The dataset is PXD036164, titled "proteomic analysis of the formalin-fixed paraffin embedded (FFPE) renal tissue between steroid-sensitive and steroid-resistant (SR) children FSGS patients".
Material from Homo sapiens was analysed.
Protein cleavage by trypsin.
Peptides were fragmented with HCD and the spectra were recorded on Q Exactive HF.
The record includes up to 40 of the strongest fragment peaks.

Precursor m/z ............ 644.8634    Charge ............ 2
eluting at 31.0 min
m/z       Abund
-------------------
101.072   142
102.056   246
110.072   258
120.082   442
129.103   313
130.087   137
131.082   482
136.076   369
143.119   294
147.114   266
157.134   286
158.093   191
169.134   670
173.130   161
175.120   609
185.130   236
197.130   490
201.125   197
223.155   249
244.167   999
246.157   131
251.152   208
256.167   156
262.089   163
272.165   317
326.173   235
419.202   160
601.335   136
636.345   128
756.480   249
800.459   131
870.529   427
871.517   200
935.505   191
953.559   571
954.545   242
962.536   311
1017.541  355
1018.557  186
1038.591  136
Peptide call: [+57.0215]-TLM[+15.9949]NLGGLAVAR
How sure: uncertain
Ion assignments: [(244.167, "a2+"), (175.120, "y1+"), (953.559, "y10-CH4SO+"), (131.082, "a1+"), (870.529, "y9+"), (1017.541, "y10+"), (272.165, "b2+"), (756.480, "y8+"), (158.093, "y1-NH3+"), (419.202, "b3+"), (246.157, "y2+"), (636.345, "parent-NH3++")]